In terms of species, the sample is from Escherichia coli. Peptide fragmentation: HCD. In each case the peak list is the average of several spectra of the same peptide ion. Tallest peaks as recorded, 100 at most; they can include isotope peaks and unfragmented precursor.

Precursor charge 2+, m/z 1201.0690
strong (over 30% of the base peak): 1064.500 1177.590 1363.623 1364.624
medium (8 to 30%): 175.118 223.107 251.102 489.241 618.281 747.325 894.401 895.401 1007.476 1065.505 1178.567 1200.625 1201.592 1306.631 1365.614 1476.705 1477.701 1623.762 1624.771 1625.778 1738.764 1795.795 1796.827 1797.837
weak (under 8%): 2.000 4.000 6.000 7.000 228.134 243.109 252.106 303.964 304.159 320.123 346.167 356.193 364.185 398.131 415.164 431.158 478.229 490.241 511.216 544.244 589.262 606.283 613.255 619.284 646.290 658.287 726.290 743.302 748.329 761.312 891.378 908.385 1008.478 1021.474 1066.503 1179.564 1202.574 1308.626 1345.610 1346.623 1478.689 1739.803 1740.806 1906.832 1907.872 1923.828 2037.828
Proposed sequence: SYLNQGDFIGELGLFEEGQER [0.99]
Formula: C106H157N27O37 | Monoisotopic mass: 2400.1234 Da | Matched intensity: 77% | Bonds covered: 17 of 20 | Protein: DNA-binding transcriptional dual regulator CRP (crp, P0ACJ8) | Residues whose order the peaks leave open: S1-Y2, G6-D7, G18-Q19
What each peak is: 175.118 y1; 223.107 a2; 228.134 internal LN; 243.109 internal NQ; 251.102 b2; 252.106 b2+i; 304.159 y2; 320.123 internal GDF; 346.167 b3-18; 356.193 internal LNQ; 364.185 b3; 478.229 b4; 489.241 y4; 490.241 y4+i; 589.262 b5-17; 606.283 b5; 618.281 y5; 619.284 y5+i; 646.290 b6-17; 747.325 y6; 748.329 y6+i; 761.312 b7-17; 894.401 y7; 895.401 y7+i; 908.385 b8-17; 1007.476 y8; 1008.478 y8+i; 1021.474 b9-17; 1064.500 y9; 1065.505 y9+i; 1066.503 y9+2i; 1177.590 y10; 1306.631 y11; 1345.610 y12-18; 1346.623 y12-17; 1363.623 y12; 1364.624 y12+i; 1365.614 y12+2i; 1476.705 y13; 1477.701 y13+i; 1478.689 y13+2i; 1623.762 y14; 1624.771 y14+i; 1625.778 y14+2i